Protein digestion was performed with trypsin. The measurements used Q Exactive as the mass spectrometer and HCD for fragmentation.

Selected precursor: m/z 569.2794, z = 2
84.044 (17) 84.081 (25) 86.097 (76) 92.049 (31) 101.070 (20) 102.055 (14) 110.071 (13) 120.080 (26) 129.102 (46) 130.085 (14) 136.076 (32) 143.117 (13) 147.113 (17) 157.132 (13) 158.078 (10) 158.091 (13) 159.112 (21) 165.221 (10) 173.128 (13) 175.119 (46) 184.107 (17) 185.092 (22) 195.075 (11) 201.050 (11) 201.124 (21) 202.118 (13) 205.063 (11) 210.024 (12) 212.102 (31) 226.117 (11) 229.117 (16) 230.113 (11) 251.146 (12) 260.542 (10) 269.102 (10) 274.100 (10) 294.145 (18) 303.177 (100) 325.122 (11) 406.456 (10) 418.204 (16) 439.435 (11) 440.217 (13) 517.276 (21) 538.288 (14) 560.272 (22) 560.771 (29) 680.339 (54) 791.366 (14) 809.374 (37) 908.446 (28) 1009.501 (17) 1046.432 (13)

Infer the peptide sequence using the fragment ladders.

Precursor at m/z 569.2794 and 2+, hence neutral mass 1136.544 Da.

y series, C-terminal end first, starting from the mass of water plus a proton (19.018):
y1 175.119: +156.101 = R
y2 303.177: +128.058 = Q
y3 418.204: +115.027 = D
y4 517.276: +99.072 = V
y5 680.339: +163.063 = Y
y6 809.374: +129.035 = E
y7 908.446: +99.072 = V
y8 1009.501: +101.055 = T
Last y ion to whole peptide (MH+): 128.05 = Q

The assignment is QTVEYVDQR, and calculation gives its mass as 1136.546 Da.

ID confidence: 99%
Fragment matches: 303.18 is y(2) | 680.34 is y(5) | 175.12 is y(1) | 809.37 is y(6) | 136.08 is imm(Y) | 212.10 is b(2)-H2O | 560.77 is precursor-NH3++ | 908.45 is y(7) | 560.27 is precursor-H2O++ | 201.12 is internal TV | 517.28 is y(4) | 101.07 is a(1) | 84.04 is imm(E-H2O) | 1009.50 is y(8) | 229.12 is internal VE | 418.20 is y(3) | 791.37 is y(6)-H2O | 102.06 is imm(E) | 158.09 is y(1)-NH3 | 440.22 is b(4)-H2O | 173.13 is internal TV-CO | 202.12 is a(2) | 230.11 is b(2)